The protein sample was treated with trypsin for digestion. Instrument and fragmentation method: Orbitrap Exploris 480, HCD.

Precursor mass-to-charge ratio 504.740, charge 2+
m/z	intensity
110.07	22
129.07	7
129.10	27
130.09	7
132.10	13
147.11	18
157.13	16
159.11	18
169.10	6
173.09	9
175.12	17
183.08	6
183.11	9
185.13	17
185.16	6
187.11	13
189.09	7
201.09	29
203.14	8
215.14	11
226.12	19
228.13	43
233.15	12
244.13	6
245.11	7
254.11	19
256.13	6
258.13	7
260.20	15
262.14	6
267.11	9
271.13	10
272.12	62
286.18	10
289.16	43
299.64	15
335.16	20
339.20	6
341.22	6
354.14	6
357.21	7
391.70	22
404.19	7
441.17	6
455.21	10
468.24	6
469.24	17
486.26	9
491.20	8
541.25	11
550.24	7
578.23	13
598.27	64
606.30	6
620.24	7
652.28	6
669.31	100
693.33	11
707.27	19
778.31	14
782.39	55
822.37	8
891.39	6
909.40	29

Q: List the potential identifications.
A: VSESHHEAL
Reliability: almost certain

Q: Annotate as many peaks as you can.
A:
132.10: y1
203.14: y2
469.24: y4
606.30: y5
693.33: y6
822.37: y7
909.40: y8
455.21: y8++
187.11: b2
185.13: y2-H2O
226.12: y4-H2O++
891.39: y8-H2O
169.10: b2-H2O
159.11: a2
110.07: immonium H

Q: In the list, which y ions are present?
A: y1, y2, y4, y5, y6, y7 and y8.

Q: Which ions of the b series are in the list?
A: b2.